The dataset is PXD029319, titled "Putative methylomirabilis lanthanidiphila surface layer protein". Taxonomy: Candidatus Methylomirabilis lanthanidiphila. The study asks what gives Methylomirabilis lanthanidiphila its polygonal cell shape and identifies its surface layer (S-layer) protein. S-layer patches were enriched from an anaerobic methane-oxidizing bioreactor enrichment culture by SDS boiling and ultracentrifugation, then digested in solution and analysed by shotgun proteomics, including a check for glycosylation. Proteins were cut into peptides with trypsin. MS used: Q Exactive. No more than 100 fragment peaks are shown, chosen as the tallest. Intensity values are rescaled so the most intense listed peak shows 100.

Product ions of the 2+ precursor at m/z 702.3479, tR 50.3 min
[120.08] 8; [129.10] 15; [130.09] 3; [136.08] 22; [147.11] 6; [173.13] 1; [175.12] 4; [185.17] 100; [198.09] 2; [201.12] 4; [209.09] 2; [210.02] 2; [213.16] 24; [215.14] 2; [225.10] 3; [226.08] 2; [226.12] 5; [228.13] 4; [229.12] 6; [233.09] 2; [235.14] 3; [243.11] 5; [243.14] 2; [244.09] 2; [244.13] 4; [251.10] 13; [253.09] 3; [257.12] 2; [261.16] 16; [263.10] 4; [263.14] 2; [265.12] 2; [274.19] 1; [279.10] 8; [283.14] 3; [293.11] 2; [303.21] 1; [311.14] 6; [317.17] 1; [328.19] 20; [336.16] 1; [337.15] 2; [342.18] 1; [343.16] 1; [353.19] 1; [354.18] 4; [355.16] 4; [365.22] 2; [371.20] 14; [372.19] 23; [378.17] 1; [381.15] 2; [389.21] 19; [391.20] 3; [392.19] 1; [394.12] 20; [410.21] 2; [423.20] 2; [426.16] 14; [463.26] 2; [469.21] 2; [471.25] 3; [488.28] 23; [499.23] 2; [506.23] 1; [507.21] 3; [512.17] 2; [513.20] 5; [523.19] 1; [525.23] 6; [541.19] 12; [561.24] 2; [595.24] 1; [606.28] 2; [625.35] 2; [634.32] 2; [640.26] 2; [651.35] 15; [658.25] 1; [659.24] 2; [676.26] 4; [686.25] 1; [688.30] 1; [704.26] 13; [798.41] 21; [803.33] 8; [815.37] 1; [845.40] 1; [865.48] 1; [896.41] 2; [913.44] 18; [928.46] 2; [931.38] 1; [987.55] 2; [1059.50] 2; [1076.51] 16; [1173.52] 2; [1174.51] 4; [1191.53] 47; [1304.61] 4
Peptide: VIDYDFYVQNK
Probability correct: 0.99
Competing matches: none
Mass error: +3.1 ppm
Protein: Curli production assembly/transport component CsgG (MELA_01068, A0A564ZHC2)
Order taken from the database: none
Fragment assignments: [(129.10, "y1-H2O"), (130.09, "y1-NH3"), (136.08, "Y immonium"), (147.11, "y1"), (185.17, "a2"), (201.12, "ID-CO internal"), (213.16, "b2"), (228.13, "VQ internal"), (229.12, "ID internal"), (243.11, "QN internal"), (244.13, "y2-NH3"), (251.10, "DY-CO internal"), (261.16, "y2"), (263.10, "DF internal"), (279.10, "DY internal"), (283.14, "FY-CO internal"), (311.14, "FY internal"), (328.19, "b3"), (342.18, "VQN internal"), (371.20, "y3-H2O"), (372.19, "y3-NH3"), (389.21, "y3"), (391.20, "y6-NH3(2+)"), (394.12, "DYD internal"), (410.21, "FYV internal"), (426.16, "YDF internal"), (471.25, "y4-NH3"), (488.28, "y4"), (507.21, "IDYD internal"), (525.23, "DFYV internal"), (541.19, "DYDF internal"), (606.28, "b5"), (634.32, "y5-NH3"), (651.35, "y5"), (798.41, "y6"), (896.41, "y7-NH3"), (913.44, "y7"), (1076.51, "y8"), (1173.52, "y9-H2O"), (1174.51, "y9-NH3"), (1191.53, "y9"), (1304.61, "y10")]